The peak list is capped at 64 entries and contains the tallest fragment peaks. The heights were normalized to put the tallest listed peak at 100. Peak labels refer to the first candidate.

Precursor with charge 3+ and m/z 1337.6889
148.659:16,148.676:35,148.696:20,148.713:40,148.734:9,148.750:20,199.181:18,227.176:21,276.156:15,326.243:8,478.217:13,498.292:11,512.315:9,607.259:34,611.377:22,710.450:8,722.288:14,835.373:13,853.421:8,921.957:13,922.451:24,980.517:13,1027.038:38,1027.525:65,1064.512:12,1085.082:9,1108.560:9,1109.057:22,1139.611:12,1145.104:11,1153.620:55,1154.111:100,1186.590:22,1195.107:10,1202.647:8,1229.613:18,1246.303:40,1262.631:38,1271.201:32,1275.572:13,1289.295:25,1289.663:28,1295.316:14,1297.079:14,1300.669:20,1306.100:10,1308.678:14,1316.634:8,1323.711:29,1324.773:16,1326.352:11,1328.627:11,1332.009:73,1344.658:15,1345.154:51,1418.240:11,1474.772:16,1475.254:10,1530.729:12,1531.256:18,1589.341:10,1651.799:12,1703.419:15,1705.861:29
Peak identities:
y2	276.156
y4	478.217
y5	607.259
y6	722.288
y7	835.373
y9	1064.512
y15	1705.861
y15++	853.421
y16++	921.957
y18++	1027.038
y19++	1108.560
y24++	1344.658
b2	227.176
b3	326.243
b5	512.315
b6	611.377
b7	710.450
b20++	1085.082
b21++	1153.620
b21-NH3++	1145.104
a2	199.181
precursor-NH3+++	1332.009
y16++ isotope	922.451
y19++ isotope	1109.057
Best match: IIVEGVVNKKQDGNETAYPIHPSNVMITKLDESDEK (confidence 90%)
Modifications: none; Monoisotopic mass: 4010.0307 Da; Intensity explained: 36%; Cleavages seen: 16 of 35; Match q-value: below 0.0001; Protein match: Large ribosomal subunit protein uL24 (rpl24, Q6LXE2); Measured neutral mass: 4010.045 Da; Order taken from the database: E4-G5, N8-D12, G13-A17, P19-I20, P22-I27, T28-K29, S33-D34, E35-K36

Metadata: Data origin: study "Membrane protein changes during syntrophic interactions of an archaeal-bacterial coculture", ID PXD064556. The study's record names Nitratidesulfovibrio vulgaris str. Hildenborough and Methanococcus maripaludis S2. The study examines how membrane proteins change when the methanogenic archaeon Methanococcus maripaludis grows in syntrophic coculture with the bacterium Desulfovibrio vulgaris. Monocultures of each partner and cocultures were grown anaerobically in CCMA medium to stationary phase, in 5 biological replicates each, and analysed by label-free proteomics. Recorded for this sample: treatment: monoculture; material: whole cells; medium: CCMA medium, anaerobic, 37 °C; time: stationary phase. Enzyme used for proteolysis: trypsin. MS/MS on Orbitrap Exploris 480, fragmentation by HCD.